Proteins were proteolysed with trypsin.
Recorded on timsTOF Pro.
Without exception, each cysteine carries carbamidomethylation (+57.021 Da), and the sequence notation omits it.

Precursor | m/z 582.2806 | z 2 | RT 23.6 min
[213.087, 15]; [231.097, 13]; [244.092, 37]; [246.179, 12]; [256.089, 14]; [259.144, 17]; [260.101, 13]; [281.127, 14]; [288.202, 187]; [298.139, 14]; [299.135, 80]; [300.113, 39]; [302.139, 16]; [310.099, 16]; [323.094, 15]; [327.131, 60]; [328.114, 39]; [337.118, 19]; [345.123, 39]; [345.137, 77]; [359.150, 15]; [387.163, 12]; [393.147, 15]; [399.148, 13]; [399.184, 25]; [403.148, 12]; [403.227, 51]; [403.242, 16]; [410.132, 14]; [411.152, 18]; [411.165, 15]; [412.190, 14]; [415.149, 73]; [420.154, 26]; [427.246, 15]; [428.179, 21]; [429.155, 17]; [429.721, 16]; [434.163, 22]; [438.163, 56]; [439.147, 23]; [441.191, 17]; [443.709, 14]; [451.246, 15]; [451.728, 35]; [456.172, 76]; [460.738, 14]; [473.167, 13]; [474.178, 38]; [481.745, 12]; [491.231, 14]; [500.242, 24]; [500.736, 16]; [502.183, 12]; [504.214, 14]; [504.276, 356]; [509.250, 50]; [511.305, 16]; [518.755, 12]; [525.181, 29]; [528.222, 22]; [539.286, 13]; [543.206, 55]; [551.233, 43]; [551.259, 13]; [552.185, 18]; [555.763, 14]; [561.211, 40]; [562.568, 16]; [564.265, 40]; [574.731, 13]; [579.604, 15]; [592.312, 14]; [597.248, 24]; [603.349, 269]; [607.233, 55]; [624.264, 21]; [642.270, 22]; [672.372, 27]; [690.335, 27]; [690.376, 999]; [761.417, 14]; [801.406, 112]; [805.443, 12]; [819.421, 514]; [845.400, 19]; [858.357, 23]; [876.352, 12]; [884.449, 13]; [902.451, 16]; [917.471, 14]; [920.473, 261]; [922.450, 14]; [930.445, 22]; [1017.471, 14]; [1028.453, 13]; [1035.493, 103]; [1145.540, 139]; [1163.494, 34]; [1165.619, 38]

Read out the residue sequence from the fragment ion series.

The precursor m/z of 582.2806 at charge 2+ translates to a neutral mass of 1162.547 Da.

y ladder (C-terminus first), start = water + proton (19.018):
y2 288.202: +269.184 = a mass that would fit L/I + R
y3 403.227: +115.025 = D
y4 504.276: +101.049 = T
y5 603.349: +99.073 = V
y6 690.376: +87.027 = S
y7 819.421: +129.045 = E
y8 920.473: +101.052 = T
y9 1035.493: +115.020 = D
What remains between the final y ion and the whole peptide (MH+)? 128.06 = a mass that would fit Q, or A + G

b ions in order from the N-terminus, measured from a proton (1.007):
b 244.092: +243.085 = a mass that would fit D + Q, or E + N, or G + W
b 345.137: +101.045 = T
b 474.178: +129.041 = E
b 561.211: +87.033 = S
b 876.352: +315.141 = a mass that would fit E + W
From the final b ion to the full peptide (MH+, water subtracted): 269.19 = a mass that would fit L/I + R

Result: (128.06 Da)DTESVTD(269.184 Da), incomplete where a mass is shown.

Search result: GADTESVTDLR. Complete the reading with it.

Gap 128.06 -> GA (128.059)
Gap 269.184 -> LR (269.185)
The peptide's calculated mass is 1162.547 Da.

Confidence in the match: very strong
Identified fragments:
213.087 → int(TE-H2O)
231.097 → int(TE)
244.092 → b3
288.202 → y2
327.131 → b4-H2O
345.137 → b4
403.227 → y3
451.728 → y8-H2O 2+
456.172 → b5-H2O
460.738 → y8 2+
474.178 → b5
504.276 → y4
509.250 → y9-H2O 2+
543.206 → b6-H2O
561.211 → b6
603.349 → y5
642.270 → b7-H2O
672.372 → y6-H2O
690.376 → y6
801.406 → y7-H2O
819.421 → y7
858.357 → b9-H2O
876.352 → b9
902.451 → y8-H2O
920.473 → y8
1017.471 → y9-H2O
1035.493 → y9